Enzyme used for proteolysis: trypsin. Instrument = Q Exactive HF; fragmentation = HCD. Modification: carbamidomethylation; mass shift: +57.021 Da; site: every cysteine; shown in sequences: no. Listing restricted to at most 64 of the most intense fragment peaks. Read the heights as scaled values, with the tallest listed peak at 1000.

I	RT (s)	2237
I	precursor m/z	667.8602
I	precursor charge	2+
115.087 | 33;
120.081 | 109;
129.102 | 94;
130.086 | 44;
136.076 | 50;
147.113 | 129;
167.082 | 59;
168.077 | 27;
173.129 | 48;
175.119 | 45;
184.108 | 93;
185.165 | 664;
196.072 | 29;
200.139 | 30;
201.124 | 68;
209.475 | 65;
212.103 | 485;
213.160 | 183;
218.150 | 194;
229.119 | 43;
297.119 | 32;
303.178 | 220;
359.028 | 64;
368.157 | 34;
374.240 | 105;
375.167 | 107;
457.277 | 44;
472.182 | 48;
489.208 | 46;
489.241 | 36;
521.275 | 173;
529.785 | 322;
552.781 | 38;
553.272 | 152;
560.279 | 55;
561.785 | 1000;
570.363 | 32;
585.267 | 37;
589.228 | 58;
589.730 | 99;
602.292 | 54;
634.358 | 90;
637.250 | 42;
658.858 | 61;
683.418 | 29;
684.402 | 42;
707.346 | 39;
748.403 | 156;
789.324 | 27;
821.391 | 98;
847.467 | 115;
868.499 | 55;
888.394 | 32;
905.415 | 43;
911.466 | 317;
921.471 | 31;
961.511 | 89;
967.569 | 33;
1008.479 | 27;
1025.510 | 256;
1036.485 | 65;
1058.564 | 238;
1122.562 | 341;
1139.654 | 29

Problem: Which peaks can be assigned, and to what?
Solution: y10²⁺ at 561.785, a2 at 185.165, internal-PN at 212.103, y10 at 1122.562, y10-CH4SO²⁺ at 529.785, y8 at 911.466, y9 at 1025.510, y10-CH4SO at 1058.564, y2 at 218.150, b2 at 213.160, y5 at 521.275, y7 at 748.403, y10-NH3²⁺ at 553.272, y1 at 147.113, y8-CH4SO at 847.467, internal-PNY at 375.167, y4 at 374.240, y1-H2O at 129.102, internal-PN-CO at 184.108, y6 at 634.358, y9-CH4SO at 961.511, y2-NH3 at 201.124, precursor-H2O²⁺ at 658.858, internal-PNYNL at 602.292, imm Y at 136.076, internal-PNYN at 489.208, y5-CH4SO at 457.277, y1-NH3 at 130.086, y7-CH4SO at 684.402, y6-CH4SO at 570.363, y2-H2O at 200.139, y9-NH3 at 1008.479

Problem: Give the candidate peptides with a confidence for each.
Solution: VIPNYNLM[+15.9949]GVAK
Confidence: 99%
Lower-ranked matches: -

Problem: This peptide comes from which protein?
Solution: Enoyl-[acyl-carrier-protein] reductase [NADH] FabI (fabI, P73016), residues 154 to 165.

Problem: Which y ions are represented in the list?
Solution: y1, y2, y4, y5, y6, y7, y8, y9 and y10.

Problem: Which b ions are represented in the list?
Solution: b2.